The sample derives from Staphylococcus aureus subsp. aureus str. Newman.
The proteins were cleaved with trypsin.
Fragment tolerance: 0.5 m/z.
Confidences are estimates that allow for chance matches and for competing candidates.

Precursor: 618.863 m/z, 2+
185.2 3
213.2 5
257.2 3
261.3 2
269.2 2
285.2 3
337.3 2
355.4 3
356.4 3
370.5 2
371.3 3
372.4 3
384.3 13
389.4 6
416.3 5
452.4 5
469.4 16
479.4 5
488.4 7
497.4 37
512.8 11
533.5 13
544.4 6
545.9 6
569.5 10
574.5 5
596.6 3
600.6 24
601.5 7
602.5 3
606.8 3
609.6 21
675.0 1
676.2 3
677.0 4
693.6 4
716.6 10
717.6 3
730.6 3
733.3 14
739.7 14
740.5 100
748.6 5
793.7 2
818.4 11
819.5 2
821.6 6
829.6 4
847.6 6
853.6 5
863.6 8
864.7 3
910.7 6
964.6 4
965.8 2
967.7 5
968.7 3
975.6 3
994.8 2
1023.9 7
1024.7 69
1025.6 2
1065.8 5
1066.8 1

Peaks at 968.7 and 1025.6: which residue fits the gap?
The observed gap, 56.9, agrees with the residue mass of glycine (G), 57.0.

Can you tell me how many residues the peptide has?
Peptide length = 14 residues.

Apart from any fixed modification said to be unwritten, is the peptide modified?
Yes. Present: a heavy SILAC label on K14.

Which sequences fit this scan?
VIGGGLPVGAFGGK(+8) (very high, 99%)

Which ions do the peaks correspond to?
y3 (269.2), y4 (416.3), y6 (544.4), y8 (740.5), y9 (853.6), y10 (910.7), y11 (967.7), y12 (1024.7), y12++ (512.8), y13++ (569.5), b2 (213.2), b5 (384.3), b6 (497.4), b8 (693.6), b10 (821.6), b11 (968.7), b12 (1025.6), b6-H2O (479.4), a2 (185.2), a5 (356.4), a6 or y5-H2O (469.4)

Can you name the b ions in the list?
b2, b5, b6, b8, b10, b11 and b12.

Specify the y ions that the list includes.
y3, y4, y6, y8, y9, y10, y11, y12 and y13.

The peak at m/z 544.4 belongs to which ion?
That's y6 at m/z 544.4, in other words the last 6 residues (GAFGGK), charge 1+.

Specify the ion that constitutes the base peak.
Peak m/z 740.5 -> y8: the last 8 residues (PVGAFGGK), charge 1+.